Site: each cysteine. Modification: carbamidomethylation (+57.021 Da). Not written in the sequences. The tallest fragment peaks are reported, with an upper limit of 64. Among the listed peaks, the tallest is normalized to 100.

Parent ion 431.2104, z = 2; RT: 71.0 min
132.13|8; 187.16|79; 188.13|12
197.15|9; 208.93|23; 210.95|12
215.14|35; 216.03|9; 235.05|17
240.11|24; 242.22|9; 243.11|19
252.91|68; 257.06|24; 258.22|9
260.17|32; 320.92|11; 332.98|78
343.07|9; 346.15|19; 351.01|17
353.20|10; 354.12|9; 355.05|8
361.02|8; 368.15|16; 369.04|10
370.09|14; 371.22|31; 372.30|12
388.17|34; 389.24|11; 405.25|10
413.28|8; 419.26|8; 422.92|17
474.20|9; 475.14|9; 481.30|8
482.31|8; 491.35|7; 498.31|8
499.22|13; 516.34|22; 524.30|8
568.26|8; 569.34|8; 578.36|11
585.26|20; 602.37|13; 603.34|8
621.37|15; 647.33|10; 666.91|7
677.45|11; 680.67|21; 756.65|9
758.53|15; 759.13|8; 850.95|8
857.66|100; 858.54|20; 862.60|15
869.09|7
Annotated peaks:
y1: 132.13
y2: 260.17
y3: 388.17
y4: 516.34
y5: 647.33
b2: 215.14
b3: 346.15
b4: 474.20
b5: 602.37
y2-NH3: 243.11
y3-NH3: 371.22
y4-NH3: 499.22
b2-H2O: 197.15
b5-NH3: 585.26
a2: 187.16
y3 iso1: 389.24
Peptide: DVMQQQL
Assignment confidence: very high
Not ruled out: none in contention
Mods: none
Elemental formula: C35H60N10O13S
Calculated monoisotopic mass: 860.4062 Da
Precursor error: +0.1 ppm
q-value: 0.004
Protein: Lamin-B2 (LMNB2, Q03252)
Residues: 365-371
Taxon: Homo sapiens
Peptide ends: one end was not made by the enzyme
Stretches of unproven order: D1-V2

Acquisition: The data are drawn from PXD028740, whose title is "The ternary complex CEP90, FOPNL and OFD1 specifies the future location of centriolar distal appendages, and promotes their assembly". Species: Homo sapiens. Sample details: strain: HEK293 Flp-In T-REx; material: centrosome-nucleus complexes; extract: streptavidin pull-down (BioID). For digestion, trypsin was used. Tandem mass spectra were obtained on Orbitrap Fusion by means of CID fragmentation. Fragment masses are of low resolution, good to about 0.5 m/z.